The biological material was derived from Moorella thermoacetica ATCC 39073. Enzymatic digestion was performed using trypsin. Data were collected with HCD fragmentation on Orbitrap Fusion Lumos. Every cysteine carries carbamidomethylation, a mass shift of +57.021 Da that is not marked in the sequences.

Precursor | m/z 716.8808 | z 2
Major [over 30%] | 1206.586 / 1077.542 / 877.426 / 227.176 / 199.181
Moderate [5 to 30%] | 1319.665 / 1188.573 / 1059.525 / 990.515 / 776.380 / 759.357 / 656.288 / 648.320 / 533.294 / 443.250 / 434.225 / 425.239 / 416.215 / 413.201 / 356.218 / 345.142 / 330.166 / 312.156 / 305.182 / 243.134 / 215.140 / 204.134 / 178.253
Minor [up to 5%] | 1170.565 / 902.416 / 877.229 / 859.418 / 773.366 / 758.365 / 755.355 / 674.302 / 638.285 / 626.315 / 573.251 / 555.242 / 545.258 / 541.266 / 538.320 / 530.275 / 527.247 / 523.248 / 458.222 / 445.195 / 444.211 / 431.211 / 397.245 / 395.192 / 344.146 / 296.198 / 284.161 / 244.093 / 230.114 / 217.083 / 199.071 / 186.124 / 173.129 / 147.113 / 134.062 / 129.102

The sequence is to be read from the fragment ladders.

The neutral mass is 1431.747 Da for the 2+ precursor at m/z 716.8808.

Starting from water plus a proton (19.018), the y series reads from the C-terminus:
y1 147.113: +128.095 = K
y2 204.134: +57.021 = G
y3 305.182: +101.048 = T
y4 434.225: +129.043 = E
y5 533.294: +99.069 = V
y6 648.320: +115.026 = D
y7 776.380: +128.060 = Q
y8 877.426: +101.046 = T
y9 990.515: +113.089 = L/I
y10 1077.542: +87.027 = S
y11 1206.586: +129.044 = E
y12 1319.665: +113.079 = L/I
Last y ion to whole peptide (MH+): 113.09 = L/I

b series, read from the N-terminus, starting from a proton (1.007):
b2 227.176: +226.169 = perhaps L/I + L/I
b3 356.218: +129.042 = E
b4 443.250: +87.032 = S

This spectrum was matched to IIESLTQDVETGK, which has a computed mass of 1431.746 Da. The masses do not tell L from I, so that choice is not read from the ladders.

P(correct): 0.99
Identified fragments: 199.181: a2, 1206.586: y11, 877.426: y8, 1077.542: y10, 227.176: b2, 648.320: y6, 434.225: y4, 305.182: y3, 990.515: y9, 1188.573: y11-H2O, 533.294: y5, 776.380: y7, 312.156: internal IES-H2O, 425.239: b4-H2O, 204.134: y2, 759.357: y7-NH3, 345.142: internal TQD, 416.215: y4-H2O, 243.134: internal IE, 330.166: internal IES, 215.140: internal LT, 356.218: b3, 1319.665: y12, 1059.525: y10-H2O, 443.250: b4, 230.114: internal TQ, 859.418: y8-H2O, 199.071: internal ES-H2O, 444.211: internal TQDV, 758.365: y7-H2O, 217.083: internal ES, 129.102: y1-H2O, 431.211: internal ESLT, 147.113: y1, 186.124: y2-H2O, 530.275: y10-H2O 2+, 458.222: internal LTQD, 344.146: internal DVE, 445.195: internal DVET, 244.093: internal QD, 538.320: b5-H2O